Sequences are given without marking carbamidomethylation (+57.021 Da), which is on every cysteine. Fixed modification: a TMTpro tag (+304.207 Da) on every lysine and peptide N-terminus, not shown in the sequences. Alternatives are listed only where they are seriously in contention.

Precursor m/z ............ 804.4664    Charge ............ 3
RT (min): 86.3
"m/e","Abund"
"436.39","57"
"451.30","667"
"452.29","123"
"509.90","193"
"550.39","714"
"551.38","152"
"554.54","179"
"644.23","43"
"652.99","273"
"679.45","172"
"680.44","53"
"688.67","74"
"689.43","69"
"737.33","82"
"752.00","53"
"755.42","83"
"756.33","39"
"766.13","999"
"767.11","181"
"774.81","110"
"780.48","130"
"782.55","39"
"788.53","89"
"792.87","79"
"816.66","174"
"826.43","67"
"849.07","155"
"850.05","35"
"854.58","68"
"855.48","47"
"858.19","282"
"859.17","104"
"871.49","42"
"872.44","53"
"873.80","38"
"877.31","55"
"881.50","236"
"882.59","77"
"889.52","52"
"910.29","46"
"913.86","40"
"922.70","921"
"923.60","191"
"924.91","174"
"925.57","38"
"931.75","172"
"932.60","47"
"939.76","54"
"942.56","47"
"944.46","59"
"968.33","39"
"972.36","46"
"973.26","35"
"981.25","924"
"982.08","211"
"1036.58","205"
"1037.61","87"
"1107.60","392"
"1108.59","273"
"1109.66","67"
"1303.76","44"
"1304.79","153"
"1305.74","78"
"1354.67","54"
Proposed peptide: PGMVVTFAPVNITTEVK (prob. 99%)
Formula: C98[13C]14H185N21[15N]4O30S | Theoretical neutral mass: 2410.3791 Da | Precursor error: -0.7 ppm | Matched intensity: 71% | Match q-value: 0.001 | Source protein: Elongation factor 1-alpha 2 (EEF1A2, Q05639) | Position in protein: 274-290 | Protein's organism: Homo sapiens | Measured neutral mass: 2410.377 Da | Residues the ladder does not order: P1-V4, P9-V10, N11-I12
Explained peaks:
y1	451.30
y2	550.39
y3	679.45
y4	780.48
y5	881.50
y9	1304.79
y9++	652.99
b4	689.43
b5	788.53
b6	889.52
b7	1036.58
b8	1107.60
b8++	554.54
b10	1303.76
b12++	766.13
b13++	816.66
b15++	931.75
b16++	981.25
b6-H2O	871.49
b14-H2O++	858.19
b15-H2O++	922.70
y1 M+1	452.29
y2 M+1	551.38
y3 M+1	680.44
y5 M+1	882.59
b7 M+1	1037.61
y9 M+1	1305.74

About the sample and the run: The sample was sourced from Homo sapiens. Conditions of this sample: material: retina (macular punch inferior to fovea); mixed in multiplex: post-mortem interval 12 h and 18 h, 7 donors; fraction: high pH fraction 33% acetonitrile. Digestion was done with trypsin. Data were collected with CID fragmentation on Orbitrap Eclipse. Fragments were measured at unit resolution, so match them within 0.5 m/z.